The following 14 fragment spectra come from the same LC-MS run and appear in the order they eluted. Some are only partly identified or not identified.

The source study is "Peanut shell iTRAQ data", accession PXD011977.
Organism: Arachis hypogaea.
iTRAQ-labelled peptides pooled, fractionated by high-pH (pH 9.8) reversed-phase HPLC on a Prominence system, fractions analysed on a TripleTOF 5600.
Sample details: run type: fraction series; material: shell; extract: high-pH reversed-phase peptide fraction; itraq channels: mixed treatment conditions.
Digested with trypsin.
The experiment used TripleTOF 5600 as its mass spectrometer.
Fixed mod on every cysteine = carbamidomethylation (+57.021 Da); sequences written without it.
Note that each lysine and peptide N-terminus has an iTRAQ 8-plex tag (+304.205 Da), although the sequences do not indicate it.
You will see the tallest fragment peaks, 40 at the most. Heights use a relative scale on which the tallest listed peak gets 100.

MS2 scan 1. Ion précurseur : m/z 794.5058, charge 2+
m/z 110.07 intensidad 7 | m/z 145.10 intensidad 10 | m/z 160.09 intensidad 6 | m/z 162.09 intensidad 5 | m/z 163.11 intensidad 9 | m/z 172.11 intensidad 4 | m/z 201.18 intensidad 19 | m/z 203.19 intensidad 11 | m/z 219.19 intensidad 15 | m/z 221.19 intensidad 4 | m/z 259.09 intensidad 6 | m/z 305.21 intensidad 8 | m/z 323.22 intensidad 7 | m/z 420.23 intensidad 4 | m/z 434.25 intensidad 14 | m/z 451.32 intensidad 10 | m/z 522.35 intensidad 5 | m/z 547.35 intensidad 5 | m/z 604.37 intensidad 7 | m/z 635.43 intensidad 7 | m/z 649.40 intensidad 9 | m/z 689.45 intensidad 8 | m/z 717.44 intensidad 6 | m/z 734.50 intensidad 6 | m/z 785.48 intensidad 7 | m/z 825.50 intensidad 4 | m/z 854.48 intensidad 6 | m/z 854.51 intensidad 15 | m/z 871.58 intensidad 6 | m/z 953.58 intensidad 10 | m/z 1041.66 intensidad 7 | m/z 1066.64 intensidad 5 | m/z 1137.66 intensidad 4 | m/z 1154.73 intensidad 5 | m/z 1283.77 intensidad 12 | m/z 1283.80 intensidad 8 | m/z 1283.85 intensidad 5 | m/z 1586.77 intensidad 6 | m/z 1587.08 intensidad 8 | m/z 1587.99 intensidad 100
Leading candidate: ELGLHVIAK (99%)
Peak annotations:
y1	451.32
y2	522.35
y3	635.43
y4	734.50
y5	871.58
y7	1041.66
b1	434.25
b3	604.37
b4	717.44
b5	854.51
b6	953.58
b7	1066.64
a4	689.45
imm(H)	110.07
intact tag	305.21

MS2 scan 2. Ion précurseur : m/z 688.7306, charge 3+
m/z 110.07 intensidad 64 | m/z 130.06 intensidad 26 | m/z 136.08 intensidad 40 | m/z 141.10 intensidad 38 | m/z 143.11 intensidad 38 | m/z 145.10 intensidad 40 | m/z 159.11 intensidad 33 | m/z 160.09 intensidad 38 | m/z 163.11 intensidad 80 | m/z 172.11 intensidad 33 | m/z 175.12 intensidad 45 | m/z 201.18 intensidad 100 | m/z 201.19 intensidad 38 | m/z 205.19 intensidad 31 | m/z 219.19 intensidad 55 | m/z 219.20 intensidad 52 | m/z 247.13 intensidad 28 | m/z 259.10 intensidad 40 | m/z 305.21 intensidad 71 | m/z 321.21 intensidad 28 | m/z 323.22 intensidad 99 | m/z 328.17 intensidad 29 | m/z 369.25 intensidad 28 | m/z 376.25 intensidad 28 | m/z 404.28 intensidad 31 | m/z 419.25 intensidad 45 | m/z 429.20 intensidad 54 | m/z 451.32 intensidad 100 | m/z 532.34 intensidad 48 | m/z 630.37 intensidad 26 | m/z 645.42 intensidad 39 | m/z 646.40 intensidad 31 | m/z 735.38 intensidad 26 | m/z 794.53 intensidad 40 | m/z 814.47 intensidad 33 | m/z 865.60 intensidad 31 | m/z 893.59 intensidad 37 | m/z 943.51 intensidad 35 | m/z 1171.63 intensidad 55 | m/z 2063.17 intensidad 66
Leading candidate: KGVPMEAIVEQVR (99%)
Peak annotations:
y1	175.12
y7	814.47
y8	943.51
b1(2+)	369.25
b2	794.53
b3	893.59
a3	865.60
intact tag	305.21

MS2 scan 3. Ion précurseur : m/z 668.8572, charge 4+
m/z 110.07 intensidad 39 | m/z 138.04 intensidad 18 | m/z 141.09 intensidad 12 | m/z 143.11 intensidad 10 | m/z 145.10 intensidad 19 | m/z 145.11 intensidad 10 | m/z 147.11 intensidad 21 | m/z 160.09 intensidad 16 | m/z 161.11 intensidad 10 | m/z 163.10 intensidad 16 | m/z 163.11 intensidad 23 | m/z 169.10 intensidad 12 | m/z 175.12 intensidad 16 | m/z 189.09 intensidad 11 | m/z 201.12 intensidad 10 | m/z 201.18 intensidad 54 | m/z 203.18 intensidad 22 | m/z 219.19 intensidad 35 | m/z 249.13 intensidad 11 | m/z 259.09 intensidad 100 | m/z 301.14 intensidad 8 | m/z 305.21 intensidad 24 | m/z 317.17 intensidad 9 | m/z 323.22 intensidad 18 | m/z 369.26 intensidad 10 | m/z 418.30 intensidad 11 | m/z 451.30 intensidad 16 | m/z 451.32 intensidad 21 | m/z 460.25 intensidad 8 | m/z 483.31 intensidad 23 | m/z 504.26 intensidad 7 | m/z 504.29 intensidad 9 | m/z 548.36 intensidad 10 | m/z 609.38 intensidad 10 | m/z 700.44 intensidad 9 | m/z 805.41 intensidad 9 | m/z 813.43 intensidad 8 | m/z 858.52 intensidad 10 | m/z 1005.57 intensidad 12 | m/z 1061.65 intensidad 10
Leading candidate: KIDPVLGSFDSTHYVTER (60%) / none of these (40%)
Peak annotations:
y1	175.12
y4	504.29
b1(2+)	369.26
b3(2+)	483.31
imm(H)	110.07
intact tag	305.21

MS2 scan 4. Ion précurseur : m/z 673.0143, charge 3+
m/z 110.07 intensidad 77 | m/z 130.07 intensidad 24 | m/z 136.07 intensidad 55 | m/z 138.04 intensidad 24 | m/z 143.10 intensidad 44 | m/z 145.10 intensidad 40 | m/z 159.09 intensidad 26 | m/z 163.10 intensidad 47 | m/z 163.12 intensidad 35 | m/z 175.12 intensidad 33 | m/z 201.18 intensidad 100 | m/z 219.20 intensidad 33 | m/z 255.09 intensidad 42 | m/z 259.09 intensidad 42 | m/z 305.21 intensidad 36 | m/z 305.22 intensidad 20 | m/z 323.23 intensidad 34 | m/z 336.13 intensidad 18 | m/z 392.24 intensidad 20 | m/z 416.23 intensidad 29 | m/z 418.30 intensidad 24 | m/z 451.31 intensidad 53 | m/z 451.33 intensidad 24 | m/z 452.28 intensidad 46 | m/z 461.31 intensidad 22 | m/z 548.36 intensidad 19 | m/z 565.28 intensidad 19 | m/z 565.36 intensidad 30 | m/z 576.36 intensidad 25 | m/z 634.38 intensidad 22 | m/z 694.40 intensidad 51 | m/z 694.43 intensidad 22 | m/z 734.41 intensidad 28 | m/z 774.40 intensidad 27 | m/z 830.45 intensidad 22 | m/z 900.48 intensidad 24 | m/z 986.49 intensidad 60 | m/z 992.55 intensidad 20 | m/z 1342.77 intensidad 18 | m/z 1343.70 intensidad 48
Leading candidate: FIEHSLPDLTQEQR (99%)
Peak annotations:
y1	175.12
y6	774.40
y8	986.49
b1	452.28
b2	565.36
b3	694.40
b4(2+)	416.23
b5-18	900.48
imm(H)	110.07
intact tag	305.21

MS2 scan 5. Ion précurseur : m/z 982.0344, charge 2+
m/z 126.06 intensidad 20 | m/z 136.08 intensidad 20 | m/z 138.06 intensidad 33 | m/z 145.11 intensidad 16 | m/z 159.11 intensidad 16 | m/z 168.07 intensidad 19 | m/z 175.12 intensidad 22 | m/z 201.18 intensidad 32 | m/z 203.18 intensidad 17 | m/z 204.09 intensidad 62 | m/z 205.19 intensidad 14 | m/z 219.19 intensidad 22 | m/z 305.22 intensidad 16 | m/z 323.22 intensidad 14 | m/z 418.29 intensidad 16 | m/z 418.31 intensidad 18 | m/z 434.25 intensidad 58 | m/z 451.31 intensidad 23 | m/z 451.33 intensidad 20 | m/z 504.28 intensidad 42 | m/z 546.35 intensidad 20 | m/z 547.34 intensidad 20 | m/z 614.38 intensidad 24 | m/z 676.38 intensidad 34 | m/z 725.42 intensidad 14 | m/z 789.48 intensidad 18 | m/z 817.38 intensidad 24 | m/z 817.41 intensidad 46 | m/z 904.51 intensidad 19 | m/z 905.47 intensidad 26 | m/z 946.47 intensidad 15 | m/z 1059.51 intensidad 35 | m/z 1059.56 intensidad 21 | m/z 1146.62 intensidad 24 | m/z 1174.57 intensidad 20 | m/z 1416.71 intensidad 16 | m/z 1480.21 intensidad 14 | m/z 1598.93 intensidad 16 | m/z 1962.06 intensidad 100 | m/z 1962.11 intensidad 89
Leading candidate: EIEIDIEPTDTIDR (98%)
Peak annotations:
y1	175.12
y4	504.28
y7	817.41
y9	1059.56
y10	1174.57
y12	1416.71
b2	547.34
b3	676.38
b4	789.48
b5	904.51
b7	1146.62

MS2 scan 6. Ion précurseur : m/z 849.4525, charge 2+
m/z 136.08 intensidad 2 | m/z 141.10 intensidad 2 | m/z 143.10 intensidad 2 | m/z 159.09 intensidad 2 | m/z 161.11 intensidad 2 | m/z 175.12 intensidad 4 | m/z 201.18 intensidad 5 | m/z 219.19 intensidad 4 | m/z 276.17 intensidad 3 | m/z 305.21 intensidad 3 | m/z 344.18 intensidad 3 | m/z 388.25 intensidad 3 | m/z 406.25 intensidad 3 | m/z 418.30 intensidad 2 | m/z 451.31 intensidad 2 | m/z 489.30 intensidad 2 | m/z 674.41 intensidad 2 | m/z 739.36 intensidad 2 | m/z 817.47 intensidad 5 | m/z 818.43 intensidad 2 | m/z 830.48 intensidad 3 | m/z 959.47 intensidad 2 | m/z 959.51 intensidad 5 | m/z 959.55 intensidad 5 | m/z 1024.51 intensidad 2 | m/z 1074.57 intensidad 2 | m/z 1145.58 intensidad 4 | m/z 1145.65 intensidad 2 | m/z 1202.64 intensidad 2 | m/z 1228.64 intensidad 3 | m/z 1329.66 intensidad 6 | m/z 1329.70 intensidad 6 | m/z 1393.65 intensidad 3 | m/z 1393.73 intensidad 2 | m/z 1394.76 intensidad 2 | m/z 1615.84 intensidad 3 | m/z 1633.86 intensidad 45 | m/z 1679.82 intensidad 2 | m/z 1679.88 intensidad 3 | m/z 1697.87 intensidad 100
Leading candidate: TM[+15.9949]ADEGVISLWR (90%)
Peak annotations:
y1	175.12
y7	830.48
y8	959.55
y9	1074.57
y10	1145.58
b4	739.36
y11-64	1228.64
b2-64	489.30
imm(W)	159.09
intact tag	305.21

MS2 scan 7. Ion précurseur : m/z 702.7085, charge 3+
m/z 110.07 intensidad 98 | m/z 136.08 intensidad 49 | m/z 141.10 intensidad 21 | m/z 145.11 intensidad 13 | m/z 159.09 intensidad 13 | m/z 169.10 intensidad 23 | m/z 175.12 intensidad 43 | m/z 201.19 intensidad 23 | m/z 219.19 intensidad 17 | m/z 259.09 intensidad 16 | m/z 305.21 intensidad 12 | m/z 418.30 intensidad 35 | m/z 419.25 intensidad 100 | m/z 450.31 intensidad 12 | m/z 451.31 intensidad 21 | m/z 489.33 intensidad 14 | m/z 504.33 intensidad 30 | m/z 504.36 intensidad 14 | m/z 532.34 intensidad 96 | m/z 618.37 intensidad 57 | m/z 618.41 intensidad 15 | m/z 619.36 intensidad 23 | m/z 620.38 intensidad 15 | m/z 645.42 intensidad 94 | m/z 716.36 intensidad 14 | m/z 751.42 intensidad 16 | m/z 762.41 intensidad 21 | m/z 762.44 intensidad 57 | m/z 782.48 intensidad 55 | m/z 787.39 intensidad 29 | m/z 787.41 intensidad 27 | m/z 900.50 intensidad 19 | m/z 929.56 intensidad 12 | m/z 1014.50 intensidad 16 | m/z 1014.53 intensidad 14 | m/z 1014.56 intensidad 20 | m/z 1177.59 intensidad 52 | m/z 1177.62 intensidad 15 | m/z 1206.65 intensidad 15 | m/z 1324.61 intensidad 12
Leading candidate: NIIHFYNLANQAVER (99%)
Peak annotations:
y1	175.12
y6	716.36
y7	787.41
y8	900.50
y9	1014.53
y10	1177.59
b1	419.25
b2	532.34
b3	645.42
b4	782.48
b5	929.56
b7	1206.65
imm(H)	110.07
imm(Y)	136.08

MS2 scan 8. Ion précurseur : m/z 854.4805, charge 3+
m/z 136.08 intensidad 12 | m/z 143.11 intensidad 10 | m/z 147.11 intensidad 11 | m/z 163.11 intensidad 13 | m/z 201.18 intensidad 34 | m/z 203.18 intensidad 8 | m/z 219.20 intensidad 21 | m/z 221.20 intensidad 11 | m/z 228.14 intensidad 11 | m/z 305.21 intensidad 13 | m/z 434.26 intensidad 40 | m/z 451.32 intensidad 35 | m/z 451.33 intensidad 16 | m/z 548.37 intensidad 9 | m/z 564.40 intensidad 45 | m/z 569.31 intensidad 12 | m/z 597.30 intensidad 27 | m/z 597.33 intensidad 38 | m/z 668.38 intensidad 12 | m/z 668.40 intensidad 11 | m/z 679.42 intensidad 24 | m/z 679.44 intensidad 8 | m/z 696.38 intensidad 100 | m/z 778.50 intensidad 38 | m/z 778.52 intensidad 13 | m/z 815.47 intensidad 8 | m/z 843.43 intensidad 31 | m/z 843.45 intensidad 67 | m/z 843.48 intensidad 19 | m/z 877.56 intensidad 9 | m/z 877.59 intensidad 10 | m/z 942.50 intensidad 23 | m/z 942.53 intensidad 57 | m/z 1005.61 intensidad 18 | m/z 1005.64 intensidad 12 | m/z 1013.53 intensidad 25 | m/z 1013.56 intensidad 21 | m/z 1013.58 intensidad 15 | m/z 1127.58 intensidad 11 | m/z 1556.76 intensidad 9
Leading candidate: EYVFVANSDNLGAVVDLK (99%)
Peak annotations:
y1	451.32
y2	564.40
y3	679.42
y4	778.50
y5	877.56
y7	1005.61
b1	434.26
b2	597.33
b3	696.38
b4	843.45
b5	942.53
b6	1013.56
b7	1127.58
b11	1556.76
a2	569.31
a3	668.38
imm(Y)	136.08
intact tag	305.21

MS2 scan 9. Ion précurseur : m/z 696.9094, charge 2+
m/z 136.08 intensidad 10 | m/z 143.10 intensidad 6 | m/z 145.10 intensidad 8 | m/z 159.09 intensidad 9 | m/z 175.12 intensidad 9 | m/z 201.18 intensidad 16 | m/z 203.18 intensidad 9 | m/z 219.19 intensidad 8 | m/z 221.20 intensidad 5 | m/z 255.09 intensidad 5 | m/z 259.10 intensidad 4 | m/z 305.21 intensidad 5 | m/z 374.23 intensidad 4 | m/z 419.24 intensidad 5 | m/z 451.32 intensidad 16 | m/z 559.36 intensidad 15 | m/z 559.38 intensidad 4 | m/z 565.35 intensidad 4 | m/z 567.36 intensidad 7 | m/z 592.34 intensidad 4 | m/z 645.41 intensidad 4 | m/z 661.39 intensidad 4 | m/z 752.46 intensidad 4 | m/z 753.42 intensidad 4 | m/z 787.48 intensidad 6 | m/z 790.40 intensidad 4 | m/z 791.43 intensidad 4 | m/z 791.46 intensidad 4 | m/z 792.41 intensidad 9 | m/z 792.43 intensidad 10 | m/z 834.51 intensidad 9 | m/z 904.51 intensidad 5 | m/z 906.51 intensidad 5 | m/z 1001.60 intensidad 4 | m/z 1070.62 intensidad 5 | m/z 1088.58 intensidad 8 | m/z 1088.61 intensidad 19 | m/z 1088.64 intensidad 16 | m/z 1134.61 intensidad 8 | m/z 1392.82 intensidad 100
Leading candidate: STLLDILSAR (90%)
Peak annotations:
y1	175.12
y5	559.36
y7	787.48
y9	1001.60
intact tag	305.21

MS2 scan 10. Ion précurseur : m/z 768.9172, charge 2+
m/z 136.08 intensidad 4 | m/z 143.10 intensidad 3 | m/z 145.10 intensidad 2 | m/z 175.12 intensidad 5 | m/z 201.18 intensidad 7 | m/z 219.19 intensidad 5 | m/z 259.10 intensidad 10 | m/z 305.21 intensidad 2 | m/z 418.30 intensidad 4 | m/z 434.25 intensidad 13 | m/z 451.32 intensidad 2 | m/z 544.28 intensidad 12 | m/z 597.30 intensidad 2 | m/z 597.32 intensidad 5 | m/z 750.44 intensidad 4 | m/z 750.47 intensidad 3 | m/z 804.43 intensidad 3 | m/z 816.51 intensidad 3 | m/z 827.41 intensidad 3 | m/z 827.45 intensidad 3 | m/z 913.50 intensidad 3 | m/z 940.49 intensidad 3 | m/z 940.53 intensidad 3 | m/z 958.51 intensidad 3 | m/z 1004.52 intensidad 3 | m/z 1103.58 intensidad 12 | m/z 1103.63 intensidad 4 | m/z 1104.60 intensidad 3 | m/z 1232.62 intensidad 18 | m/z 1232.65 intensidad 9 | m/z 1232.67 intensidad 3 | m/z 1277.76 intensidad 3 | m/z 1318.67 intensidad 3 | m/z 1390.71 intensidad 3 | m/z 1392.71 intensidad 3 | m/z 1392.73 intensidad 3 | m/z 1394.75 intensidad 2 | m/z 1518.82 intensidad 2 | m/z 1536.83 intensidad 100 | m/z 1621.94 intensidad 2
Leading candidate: EYLTFLSGFR (99%)
Peak annotations:
y1	175.12
y7	827.45
y8	940.53
y9	1103.58
b1	434.25
b2	597.32
b5	958.51
b5-18	940.49
imm(Y)	136.08
intact tag	305.21
Probably mixed in: FAGGLYTTSVEAFIPNTGR/3 at m/z 769.07, with y5 544.28, y7 804.43, y9 1004.52, y13 1392.71

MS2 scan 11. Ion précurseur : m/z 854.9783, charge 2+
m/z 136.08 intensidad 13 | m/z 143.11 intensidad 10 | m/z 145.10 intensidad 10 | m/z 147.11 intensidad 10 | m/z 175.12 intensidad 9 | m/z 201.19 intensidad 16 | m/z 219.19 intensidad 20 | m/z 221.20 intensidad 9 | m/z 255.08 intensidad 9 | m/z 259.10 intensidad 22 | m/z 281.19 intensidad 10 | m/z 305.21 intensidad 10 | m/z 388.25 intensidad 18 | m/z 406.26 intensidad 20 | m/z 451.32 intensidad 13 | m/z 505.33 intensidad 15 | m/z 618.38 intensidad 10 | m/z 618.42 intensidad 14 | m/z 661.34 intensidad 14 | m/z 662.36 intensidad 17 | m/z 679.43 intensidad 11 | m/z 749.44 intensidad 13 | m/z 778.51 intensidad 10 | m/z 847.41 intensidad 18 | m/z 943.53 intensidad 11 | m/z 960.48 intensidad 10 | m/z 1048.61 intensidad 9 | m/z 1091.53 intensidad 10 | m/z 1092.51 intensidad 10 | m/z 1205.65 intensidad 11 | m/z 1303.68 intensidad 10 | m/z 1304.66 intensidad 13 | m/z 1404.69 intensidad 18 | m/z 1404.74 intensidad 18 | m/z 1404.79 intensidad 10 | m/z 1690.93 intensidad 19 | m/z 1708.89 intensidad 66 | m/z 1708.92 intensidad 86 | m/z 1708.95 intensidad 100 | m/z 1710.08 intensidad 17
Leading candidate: TVLMLADQMINR (99%)
Peak annotations:
y1	175.12
y5	661.34
y7	847.41
y8	960.48
y9	1091.53
y11	1303.68
b1	406.26
b2	505.33
b3	618.42
b4	749.44
b7	1048.61
p	1708.92
intact tag	305.21

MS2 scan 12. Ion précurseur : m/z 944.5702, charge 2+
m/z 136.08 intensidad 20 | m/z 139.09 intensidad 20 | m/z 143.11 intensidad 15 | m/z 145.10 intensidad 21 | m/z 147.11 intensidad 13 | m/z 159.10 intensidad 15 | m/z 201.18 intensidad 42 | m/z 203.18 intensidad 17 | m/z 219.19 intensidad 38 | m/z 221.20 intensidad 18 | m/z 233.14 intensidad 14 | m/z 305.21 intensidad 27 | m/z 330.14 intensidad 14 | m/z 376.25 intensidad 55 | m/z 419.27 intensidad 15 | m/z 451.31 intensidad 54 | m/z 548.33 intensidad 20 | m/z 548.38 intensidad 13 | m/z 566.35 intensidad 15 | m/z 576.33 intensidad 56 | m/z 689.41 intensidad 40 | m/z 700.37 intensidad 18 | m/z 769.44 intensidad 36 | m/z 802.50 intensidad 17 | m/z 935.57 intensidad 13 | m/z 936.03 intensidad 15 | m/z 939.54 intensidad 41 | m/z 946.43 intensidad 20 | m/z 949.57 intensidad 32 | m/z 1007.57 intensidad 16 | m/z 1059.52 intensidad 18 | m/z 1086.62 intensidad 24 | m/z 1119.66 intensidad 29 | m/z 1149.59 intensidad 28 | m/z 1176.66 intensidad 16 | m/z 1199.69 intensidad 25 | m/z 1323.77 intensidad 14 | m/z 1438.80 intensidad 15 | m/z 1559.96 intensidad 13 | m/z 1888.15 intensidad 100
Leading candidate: AAEILFGLGFNK (99%)
Peak annotations:
y1	451.31
y4	769.44
y6	939.54
y7	1086.62
y8	1199.69
b1	376.25
b3	576.33
b4	689.41
b5	802.50
b6	949.57
b8	1119.66
b9	1176.66
b10	1323.77
a3	548.33
p-18(2+)	935.57
p-17(2+)	936.03
intact tag	305.21

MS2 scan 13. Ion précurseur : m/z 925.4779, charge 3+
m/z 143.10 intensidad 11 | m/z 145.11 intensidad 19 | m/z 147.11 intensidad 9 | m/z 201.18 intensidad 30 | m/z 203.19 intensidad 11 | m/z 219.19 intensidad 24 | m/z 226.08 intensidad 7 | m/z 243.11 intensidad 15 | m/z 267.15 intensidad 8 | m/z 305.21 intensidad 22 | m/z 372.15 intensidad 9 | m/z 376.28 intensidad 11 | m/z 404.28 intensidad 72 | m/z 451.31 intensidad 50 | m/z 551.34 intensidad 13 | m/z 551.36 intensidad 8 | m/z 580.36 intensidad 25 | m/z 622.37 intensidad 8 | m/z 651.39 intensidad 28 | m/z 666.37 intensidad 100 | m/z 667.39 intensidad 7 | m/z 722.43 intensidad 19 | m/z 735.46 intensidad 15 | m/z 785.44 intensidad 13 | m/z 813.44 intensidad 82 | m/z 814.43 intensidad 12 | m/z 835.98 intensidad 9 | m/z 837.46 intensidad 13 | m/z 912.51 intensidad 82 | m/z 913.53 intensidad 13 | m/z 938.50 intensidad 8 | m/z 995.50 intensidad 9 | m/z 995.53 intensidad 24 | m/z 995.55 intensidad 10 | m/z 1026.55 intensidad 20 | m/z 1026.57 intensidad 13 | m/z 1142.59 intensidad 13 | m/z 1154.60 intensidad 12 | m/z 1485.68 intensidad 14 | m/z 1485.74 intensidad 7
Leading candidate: VFDFVNQESDFFGTDAAEK (99%)
Peak annotations:
y1	451.31
y2	580.36
y3	651.39
y4	722.43
y5	837.46
y6	938.50
y7	995.53
y8	1142.59
b1	404.28
b2	551.34
b3	666.37
b4	813.44
b5	912.51
b6	1026.55
b7	1154.60
a1	376.28
a4	785.44
int(NQ)	243.11
intact tag	305.21

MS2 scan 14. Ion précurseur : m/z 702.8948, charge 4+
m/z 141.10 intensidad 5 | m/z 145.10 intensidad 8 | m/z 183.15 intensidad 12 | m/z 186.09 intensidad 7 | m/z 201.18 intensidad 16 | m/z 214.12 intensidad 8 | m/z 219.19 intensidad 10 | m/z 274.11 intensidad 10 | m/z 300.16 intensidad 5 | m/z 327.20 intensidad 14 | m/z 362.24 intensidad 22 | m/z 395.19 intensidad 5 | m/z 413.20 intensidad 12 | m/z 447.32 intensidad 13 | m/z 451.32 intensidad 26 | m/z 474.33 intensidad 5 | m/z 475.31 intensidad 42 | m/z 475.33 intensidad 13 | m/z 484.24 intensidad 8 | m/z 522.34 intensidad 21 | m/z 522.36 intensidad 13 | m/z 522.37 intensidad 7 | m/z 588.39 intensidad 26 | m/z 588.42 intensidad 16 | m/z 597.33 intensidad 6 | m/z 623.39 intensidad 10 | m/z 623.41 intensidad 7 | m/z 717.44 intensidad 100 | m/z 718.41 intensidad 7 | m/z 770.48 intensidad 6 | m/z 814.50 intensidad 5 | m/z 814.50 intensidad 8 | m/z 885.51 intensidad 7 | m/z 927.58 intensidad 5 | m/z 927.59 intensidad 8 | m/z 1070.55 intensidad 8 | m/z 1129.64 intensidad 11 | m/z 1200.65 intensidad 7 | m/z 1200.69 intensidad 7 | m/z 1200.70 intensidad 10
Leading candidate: GIIEPISDAIVNLVNADFTAK (99%)
Peak annotations:
y1	451.32
y2	522.36
y3	623.41
y4	770.48
y5	885.51
b1	362.24
b2	475.31
b3	588.39
b4	717.44
b5	814.50
b6	927.58
b8	1129.64
b9	1200.69
a2	447.32
int(VN)	214.12
int(DAI)	300.16
int(IVN)	327.20
int(PISD)	413.20
int(PISDA)	484.24